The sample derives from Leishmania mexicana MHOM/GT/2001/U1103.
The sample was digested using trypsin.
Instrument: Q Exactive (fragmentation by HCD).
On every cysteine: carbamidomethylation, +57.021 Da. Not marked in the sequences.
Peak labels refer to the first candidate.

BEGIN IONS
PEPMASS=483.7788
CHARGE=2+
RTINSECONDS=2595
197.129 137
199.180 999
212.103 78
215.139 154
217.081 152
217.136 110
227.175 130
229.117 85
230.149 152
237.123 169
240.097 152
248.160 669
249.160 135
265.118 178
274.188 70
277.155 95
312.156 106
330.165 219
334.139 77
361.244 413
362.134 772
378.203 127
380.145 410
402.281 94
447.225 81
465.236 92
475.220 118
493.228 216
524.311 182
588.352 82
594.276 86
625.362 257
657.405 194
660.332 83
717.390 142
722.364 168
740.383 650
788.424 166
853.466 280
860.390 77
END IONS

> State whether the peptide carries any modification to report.
No, nothing to report.

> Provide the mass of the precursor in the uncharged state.
The value is 965.543 Da, the product of (m/z − 1.00728) and 2.

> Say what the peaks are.
| m/z | ion |
|---|---|
| 248.16 | y2 +TK |
| 361.24 | y3 +L |
| 524.31 | y4 +Y |
| 625.36 | y5 +T |
| 740.38 | y6 +D |
| 853.47 | y7 +L |
| 227.18 | b2 +LL |
| 230.15 | y2-H2O |
| 199.18 | a2 |
| 197.13 | int LT-H2O |
| 215.14 | int LT |
| 217.08 | int DT |
| 229.12 | int LD |
| 237.12 | int TY-CO |
| 249.16 | int YL-CO |
| 265.12 | int TY |
| 277.16 | int YL |
| 312.16 | int LDT-H2O |
| 330.17 | int LDT |
| 362.13 | int DTY-H2O |
| 378.20 | int TYL |
| 380.15 | int DTY |
| 493.23 | int LDTY |

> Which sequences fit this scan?
LLDTYLTK
Confidence: confident, 99%
Competing matches: none in contention

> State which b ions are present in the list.
b2.